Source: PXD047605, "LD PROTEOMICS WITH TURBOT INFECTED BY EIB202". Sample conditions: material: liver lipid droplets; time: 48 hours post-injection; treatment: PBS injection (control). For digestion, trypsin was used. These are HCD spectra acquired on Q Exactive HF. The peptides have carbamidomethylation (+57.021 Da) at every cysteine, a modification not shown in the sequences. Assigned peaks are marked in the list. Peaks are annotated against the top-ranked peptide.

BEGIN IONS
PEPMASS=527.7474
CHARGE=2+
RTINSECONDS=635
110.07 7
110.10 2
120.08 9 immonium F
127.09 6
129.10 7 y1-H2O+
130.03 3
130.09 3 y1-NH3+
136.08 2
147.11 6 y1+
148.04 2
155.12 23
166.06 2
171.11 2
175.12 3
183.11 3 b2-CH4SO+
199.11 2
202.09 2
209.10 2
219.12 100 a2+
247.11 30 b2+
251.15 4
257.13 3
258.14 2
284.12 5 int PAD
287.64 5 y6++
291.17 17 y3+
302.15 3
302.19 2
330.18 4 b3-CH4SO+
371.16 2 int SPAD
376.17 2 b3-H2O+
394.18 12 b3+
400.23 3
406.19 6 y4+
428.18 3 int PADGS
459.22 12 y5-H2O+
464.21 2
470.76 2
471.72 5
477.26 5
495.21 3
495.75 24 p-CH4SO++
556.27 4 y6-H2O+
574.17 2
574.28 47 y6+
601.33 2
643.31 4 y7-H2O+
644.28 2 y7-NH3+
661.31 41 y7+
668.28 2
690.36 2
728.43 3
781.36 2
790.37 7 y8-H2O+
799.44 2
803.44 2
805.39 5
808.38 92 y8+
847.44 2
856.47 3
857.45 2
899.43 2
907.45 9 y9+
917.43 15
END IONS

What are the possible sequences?
M[Oxidation]VFSPADGSK
Confidence in the match: confident, 99%